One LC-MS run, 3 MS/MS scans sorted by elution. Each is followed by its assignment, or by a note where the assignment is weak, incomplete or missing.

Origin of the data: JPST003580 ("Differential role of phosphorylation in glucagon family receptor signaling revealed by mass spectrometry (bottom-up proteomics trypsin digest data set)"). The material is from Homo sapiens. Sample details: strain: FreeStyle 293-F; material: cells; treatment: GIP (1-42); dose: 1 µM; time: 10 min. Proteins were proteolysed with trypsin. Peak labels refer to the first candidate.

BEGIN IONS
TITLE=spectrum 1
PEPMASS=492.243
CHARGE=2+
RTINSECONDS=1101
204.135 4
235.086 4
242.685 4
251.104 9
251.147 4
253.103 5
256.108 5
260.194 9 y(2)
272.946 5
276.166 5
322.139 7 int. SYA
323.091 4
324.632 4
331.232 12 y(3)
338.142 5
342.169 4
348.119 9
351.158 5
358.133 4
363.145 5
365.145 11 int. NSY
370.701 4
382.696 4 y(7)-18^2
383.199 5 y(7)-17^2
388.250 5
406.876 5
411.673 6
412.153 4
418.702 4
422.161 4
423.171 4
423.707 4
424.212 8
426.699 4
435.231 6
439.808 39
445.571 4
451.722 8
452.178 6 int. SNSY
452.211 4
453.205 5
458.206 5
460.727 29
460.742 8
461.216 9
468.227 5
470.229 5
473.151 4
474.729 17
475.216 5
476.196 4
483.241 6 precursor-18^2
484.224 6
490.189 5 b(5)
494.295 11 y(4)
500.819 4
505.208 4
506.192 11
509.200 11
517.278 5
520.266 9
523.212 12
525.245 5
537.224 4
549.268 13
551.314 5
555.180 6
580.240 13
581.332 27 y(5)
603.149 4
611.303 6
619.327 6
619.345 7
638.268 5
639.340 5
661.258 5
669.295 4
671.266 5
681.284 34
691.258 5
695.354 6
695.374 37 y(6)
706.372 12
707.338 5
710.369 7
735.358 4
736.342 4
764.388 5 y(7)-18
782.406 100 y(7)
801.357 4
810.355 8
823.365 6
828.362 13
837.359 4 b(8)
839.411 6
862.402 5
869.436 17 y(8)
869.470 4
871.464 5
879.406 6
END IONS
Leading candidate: [Carbamidomethyl]-GSSNSYAIK
Confidence: very likely
Alternative assignments: nothing close

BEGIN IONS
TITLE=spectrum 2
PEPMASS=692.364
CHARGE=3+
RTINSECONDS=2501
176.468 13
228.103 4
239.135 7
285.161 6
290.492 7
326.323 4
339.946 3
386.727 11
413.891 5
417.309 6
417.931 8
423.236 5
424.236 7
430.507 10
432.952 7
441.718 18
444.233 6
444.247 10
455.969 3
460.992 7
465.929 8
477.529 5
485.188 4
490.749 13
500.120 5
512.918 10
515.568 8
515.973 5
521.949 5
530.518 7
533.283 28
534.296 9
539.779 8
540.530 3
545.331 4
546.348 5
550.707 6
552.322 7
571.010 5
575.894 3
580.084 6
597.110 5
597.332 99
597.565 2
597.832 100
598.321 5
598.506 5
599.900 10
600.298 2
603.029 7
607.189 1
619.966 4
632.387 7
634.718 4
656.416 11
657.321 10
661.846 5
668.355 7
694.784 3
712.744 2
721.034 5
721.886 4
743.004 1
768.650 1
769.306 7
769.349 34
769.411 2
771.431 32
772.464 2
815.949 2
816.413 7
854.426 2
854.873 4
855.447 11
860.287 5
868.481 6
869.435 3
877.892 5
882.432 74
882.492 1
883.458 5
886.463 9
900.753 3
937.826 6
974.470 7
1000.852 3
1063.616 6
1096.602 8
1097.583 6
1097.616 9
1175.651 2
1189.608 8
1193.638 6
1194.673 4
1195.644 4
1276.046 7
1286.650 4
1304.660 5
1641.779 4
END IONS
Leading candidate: none found

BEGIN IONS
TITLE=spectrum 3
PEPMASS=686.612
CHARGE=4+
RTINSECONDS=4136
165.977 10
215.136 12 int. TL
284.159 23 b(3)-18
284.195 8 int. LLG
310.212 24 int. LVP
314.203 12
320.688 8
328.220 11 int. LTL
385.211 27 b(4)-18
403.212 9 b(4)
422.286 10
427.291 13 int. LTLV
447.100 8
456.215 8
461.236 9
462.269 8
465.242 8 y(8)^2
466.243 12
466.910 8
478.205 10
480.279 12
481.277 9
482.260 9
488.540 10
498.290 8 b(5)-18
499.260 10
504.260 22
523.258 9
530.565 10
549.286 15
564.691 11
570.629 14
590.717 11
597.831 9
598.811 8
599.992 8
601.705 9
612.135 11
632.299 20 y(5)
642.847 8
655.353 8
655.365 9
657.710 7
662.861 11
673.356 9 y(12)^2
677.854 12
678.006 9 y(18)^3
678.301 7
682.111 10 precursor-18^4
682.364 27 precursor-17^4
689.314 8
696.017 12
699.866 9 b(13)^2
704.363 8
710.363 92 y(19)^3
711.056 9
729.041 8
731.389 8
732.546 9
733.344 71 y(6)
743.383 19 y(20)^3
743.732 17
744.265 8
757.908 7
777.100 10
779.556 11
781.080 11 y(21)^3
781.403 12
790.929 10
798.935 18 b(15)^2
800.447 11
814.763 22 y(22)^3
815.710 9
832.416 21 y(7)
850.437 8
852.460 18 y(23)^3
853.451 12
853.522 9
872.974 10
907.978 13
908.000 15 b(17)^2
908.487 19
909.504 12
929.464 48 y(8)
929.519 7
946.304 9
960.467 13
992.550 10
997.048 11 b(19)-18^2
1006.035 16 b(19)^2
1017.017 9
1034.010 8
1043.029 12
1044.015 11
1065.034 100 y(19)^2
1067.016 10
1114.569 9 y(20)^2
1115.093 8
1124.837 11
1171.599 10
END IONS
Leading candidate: STLTLVPLLGVHEVVFAPVTEEQAR with a calcium ion in place of two protons (+37.947 Da) (unlocalised)
Confidence: very likely
Alternative assignments: nothing close